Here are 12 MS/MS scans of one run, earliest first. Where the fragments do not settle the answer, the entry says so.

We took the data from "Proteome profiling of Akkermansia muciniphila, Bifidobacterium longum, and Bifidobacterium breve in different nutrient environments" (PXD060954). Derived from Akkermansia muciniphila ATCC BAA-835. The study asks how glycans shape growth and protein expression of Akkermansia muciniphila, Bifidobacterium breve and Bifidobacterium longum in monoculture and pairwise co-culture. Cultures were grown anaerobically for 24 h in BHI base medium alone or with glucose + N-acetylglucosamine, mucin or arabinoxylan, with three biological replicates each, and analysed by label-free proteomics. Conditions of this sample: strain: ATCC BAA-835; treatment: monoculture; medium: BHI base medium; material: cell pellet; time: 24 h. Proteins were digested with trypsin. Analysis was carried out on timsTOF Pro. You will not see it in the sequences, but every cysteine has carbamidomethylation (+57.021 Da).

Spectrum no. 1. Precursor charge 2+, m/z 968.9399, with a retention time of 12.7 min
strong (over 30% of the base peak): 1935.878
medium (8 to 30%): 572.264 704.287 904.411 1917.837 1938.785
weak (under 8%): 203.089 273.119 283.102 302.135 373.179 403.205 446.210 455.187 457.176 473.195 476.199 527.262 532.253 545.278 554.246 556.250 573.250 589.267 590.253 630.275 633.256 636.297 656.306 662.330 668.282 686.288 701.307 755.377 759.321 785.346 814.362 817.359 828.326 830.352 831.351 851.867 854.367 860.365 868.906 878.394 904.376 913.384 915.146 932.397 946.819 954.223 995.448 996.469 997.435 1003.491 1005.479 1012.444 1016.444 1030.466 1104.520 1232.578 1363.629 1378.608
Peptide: EATGNVEETVSIDGEGNGR as its M+3 isotope
Confidence: firm
Identified fragments:
y4	403.205
y5	532.253
y6	589.267
y7	704.287
y9	904.411
y10	1003.491
y11	1104.520
b3	302.135
b5	473.195
b6	572.264
b7	701.307
b8	830.352
b10	1030.466
y7-H2O	686.288
b5-H2O	455.187
b6-H2O	554.246
b9-H2O	913.384
b10-H2O	1012.444
int TGN	273.119
b8 iso1	831.351

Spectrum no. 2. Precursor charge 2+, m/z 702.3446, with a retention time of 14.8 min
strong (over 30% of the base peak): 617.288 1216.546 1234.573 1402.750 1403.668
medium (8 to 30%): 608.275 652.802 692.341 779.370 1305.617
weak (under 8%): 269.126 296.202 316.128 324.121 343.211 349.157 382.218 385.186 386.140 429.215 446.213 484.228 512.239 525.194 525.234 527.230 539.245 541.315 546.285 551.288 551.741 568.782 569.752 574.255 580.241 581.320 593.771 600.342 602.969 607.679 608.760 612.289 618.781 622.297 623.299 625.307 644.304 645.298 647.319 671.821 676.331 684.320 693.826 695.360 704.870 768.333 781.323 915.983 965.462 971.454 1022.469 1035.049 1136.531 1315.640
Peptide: VAPNGWSPEHGPR
Confidence: firm
Identified fragments:
y6	692.341
y7	779.370
y8	965.462
y9	1022.469
y10	1136.531
y11++	617.288
y12++	652.802
b6	625.307
y11-NH3	1216.546
y12-NH3++	644.304
b6-NH3	608.275
prec-NH3++	693.826
prec	1403.668

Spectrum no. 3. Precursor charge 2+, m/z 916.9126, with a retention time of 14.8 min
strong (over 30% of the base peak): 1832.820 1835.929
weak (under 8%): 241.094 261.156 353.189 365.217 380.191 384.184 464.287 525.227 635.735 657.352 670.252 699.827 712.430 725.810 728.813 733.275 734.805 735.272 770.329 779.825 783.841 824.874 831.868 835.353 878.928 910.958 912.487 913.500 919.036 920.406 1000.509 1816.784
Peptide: ANYSHCTSYGVEVAFK
Confidence: fair
Identified fragments:
y3	365.217
y4	464.287
y8	912.487
b6	733.275
b13++	734.805
b14++	770.329
b13-H2O++	725.810
b15-NH3++	835.353
prec	1832.820

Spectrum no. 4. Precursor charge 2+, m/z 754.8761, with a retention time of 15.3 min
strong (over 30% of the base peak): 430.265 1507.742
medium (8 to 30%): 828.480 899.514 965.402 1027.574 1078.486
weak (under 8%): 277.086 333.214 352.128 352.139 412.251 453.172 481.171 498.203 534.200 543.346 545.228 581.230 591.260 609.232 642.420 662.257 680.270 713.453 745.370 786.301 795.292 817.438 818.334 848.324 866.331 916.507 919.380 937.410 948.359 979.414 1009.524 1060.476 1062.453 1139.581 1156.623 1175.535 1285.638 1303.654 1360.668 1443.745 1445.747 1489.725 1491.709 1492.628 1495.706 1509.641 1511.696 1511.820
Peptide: FGM[+15.9949]EQADAVIPVSK as its M+1 isotope
Confidence: firm
Identified fragments:
y3	333.214
y4	430.265
y5	543.346
y6	642.420
y7	713.453
y8	828.480
y9	899.514
y10	1027.574
y11	1156.623
y12	1303.654
y13	1360.668
b3	352.128
b4	481.171
b5	609.232
b6	680.270
b7	795.292
b8	866.331
b9	965.402
b10	1078.486
b11	1175.535
y4-H2O	412.251
y11-NH3	1139.581
y12-H2O	1285.638
b6-H2O	662.257
b8-H2O	848.324
b10-H2O	1060.476
a9	937.410
prec-H2O++	745.370
prec	1507.742
int M[+15.9949]E	277.086

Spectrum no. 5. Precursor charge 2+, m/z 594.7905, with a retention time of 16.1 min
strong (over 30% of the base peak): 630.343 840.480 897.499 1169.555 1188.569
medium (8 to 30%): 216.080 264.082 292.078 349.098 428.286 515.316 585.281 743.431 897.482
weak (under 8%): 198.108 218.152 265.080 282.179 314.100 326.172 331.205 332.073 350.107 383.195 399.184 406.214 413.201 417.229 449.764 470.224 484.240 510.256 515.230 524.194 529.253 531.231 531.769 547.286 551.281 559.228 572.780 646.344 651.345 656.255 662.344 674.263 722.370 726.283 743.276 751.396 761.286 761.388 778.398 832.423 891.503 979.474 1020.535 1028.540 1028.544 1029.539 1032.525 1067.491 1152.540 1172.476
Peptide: CMGPLDSPLAK
Confidence: firm
Identified fragments:
y2	218.152
y4	428.286
y5	515.316
y6	630.343
y7	743.431
y8	840.480
y9	897.499
y10	1028.544
b2	292.078
b3	349.098
b5	559.228
b6	674.263
b7	761.286
b6-H2O	656.255
b7-H2O	743.276
a2	264.082
prec	1188.569
int PLA	282.179
int PLD	326.172
int PLDS	413.201
int PLDSP	510.256
y10 iso1	1029.539

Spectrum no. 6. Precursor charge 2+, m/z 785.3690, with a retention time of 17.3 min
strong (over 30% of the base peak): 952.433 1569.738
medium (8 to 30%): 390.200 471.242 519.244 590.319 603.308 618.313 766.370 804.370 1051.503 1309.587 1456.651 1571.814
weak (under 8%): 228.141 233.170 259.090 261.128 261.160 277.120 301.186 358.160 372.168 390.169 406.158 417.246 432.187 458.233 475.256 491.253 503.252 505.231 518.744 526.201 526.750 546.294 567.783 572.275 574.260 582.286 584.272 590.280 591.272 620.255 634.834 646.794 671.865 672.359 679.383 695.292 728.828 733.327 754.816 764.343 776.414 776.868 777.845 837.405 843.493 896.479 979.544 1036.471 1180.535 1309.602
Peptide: LFEEVN[+0.9840]AYGEELR
Confidence: firm
Identified fragments:
y3	417.246
y4	546.294
y5	603.308
y6	766.370
y7	837.405
y8	952.433
y9	1051.503
y10	1180.535
y11	1309.587
y12	1456.651
y12++	728.828
b2	261.160
b3	390.200
b4	519.244
b5	618.313
b6	733.327
b7	804.370
y11-NH3++	646.794
a5	590.319
prec-NH3++	776.868
prec	1569.738
int EE	259.090
int FE	277.120
int EEV	358.160
int FEE	406.158
int FEEV	505.231

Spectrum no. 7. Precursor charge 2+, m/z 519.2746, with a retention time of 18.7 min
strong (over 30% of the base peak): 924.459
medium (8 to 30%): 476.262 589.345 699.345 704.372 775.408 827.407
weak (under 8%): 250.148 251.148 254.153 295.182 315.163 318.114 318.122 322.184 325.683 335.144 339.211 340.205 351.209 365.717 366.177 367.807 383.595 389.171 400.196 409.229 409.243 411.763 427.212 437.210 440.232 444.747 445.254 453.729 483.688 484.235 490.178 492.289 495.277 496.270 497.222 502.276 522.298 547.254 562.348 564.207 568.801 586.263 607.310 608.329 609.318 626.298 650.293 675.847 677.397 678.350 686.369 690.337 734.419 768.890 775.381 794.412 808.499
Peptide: IPGALHLDAM
Confidence: firm
Identified fragments:
y5	586.263
y6	699.345
y8	827.407
y9	924.459
b6	589.345
b8++	409.229
b9++	444.747
y3-H2O	318.114
y9-H2O++	453.729
int LH	251.148
int ALH	322.184
int HLD	366.177
int HLDA	437.210
int PGALH	476.262

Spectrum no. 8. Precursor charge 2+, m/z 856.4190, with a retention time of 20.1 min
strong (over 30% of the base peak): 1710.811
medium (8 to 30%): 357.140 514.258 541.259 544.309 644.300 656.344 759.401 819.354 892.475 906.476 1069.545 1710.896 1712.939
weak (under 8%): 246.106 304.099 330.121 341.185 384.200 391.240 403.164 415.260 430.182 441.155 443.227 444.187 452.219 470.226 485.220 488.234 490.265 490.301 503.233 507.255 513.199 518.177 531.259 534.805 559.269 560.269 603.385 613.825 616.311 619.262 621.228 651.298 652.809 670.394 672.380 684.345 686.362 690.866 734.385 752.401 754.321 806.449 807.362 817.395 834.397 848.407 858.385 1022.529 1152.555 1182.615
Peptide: SGTELAMESSDIVLMK as its M+1 isotope
Confidence: good
Identified fragments:
y3	391.240
y4	490.301
y5	603.385
y8	892.475
y10	1152.555
b3	246.106
b5	488.234
b6	559.269
b8	819.354
b4-H2O	357.140
b5-H2O	470.226
b6-H2O	541.259
prec	1710.811
b6 iso1	560.269

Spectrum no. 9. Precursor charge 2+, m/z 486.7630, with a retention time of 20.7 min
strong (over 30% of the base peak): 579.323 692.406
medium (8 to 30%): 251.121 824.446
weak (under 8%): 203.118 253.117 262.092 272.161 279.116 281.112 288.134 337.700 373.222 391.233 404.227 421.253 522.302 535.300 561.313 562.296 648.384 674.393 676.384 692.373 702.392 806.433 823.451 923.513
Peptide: FMLGTFVR as its M+2 isotope
Confidence: firm
Identified fragments:
y3	421.253
y4	522.302
y5	579.323
y6	692.406
y7	823.451
b2	279.116
y3-NH3	404.227
y5-H2O	561.313
y5-NH3	562.296
y6-H2O	674.393
y6-H2O++	337.700
a2	251.121
int LGT	272.161

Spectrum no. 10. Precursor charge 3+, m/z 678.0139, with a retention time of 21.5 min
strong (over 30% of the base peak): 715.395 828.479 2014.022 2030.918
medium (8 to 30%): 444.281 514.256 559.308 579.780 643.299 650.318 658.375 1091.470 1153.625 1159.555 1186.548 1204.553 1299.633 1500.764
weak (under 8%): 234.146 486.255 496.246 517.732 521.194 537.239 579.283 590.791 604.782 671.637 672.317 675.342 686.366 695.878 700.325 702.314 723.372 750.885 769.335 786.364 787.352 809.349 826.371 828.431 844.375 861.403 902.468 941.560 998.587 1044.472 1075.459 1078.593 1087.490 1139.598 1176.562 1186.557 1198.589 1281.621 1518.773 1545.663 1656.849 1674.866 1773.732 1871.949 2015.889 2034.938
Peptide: AASQGVEGSGW[+3.9949]GILGVDPISK
Confidence: good
Identified fragments:
y2	234.146
y4	444.281
y5	559.308
y6	658.375
y7	715.395
y8	828.479
y9	941.560
y10	998.587
y15	1518.773
y17	1674.866
b6	514.256
b7	643.299
b8	700.325
b9	787.352
b10	844.375
b12	1091.470
b13	1204.553
y14-H2O++	686.366
y15-H2O	1500.764
y15-H2O++	750.885
y17-H2O	1656.849
y19-H2O	1871.949
b6-H2O	496.246
b9-H2O	769.335
b10-H2O	826.371
b13-H2O	1186.548
b14-H2O	1299.633
a13	1176.562

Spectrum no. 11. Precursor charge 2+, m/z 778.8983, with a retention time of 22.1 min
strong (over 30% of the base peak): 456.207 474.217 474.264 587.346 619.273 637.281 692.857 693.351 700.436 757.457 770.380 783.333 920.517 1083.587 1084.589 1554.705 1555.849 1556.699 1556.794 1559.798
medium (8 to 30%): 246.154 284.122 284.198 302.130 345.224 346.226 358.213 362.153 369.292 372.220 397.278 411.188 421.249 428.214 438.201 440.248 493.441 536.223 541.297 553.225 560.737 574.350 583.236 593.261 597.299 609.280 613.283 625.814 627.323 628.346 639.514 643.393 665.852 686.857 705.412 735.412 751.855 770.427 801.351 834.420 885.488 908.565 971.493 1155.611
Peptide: TAETAYYGLLEGLR
Confidence: firm
Identified fragments:
y3	345.224
y4	474.264
y5	587.346
y6	700.436
y7	757.457
y8	920.517
y9	1083.587
y11++	628.346
y12++	692.857
b3	302.130
b5	474.217
b6	637.281
b3-H2O	284.122
b5-H2O	456.207
b6-H2O	619.273
prec-NH3++	770.380
prec	1556.794
int GLL	284.198

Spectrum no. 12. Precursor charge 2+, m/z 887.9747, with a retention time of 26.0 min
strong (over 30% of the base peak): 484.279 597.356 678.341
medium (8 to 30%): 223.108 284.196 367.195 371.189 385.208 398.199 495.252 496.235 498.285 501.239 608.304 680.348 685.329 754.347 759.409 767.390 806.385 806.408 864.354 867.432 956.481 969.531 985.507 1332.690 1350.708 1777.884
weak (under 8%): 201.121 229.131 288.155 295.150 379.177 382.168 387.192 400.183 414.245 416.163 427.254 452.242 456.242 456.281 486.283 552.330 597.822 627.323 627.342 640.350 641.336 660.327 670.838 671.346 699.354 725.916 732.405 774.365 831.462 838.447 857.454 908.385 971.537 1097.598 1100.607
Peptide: IVAAELPFQQPSSLAGF
Confidence: good
Identified fragments:
y2	223.108
y7	678.341
y8	806.408
b3	284.196
b5	484.279
b6	597.356
b9	969.531
b10	1097.598
y7-H2O	660.327
b13-H2O	1350.708
a5	456.281
int SSL	288.155
int VAAE	371.189
int AAEL	385.208
int QPSS	400.183
int PSSLA	456.242
int PFQQPS	685.329